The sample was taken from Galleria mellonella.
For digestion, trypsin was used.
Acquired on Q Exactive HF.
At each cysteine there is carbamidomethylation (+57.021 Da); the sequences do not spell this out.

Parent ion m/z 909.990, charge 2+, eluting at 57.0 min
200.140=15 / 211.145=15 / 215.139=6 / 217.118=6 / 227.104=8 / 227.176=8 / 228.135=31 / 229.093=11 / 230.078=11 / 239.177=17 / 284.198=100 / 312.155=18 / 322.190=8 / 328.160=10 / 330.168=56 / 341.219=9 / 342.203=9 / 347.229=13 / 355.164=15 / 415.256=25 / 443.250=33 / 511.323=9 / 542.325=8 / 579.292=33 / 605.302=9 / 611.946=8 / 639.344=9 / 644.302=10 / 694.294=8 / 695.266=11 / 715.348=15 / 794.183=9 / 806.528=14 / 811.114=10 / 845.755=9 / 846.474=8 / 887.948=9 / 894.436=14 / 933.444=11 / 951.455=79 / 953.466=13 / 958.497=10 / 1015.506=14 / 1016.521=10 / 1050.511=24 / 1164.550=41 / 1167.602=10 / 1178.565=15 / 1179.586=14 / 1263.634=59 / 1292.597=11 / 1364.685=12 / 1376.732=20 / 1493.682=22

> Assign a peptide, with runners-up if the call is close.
{"LTDLIVNVGTVDQEFR": "secure, 99%"}

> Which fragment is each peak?
b2 = 215.139, int. LI = 227.176, b3-H2O = 312.155, y2 = 322.190, b3 = 330.168, int. DLI = 342.203, a4 = 415.256, b4 = 443.250, y4 = 579.292, y7 = 894.436, y8-H2O = 933.444, y8 = 951.455, y9 = 1050.511, y10 = 1164.550, y11 = 1263.634, y12 = 1376.732

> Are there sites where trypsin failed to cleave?
None.

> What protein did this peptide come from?
Circadian clock-controlled protein daywake-like (LOC113509099, A0A6J1WEJ8), residues 96 to 111.

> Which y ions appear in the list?
y2, y4, y7, y8, y9, y10, y11 and y12.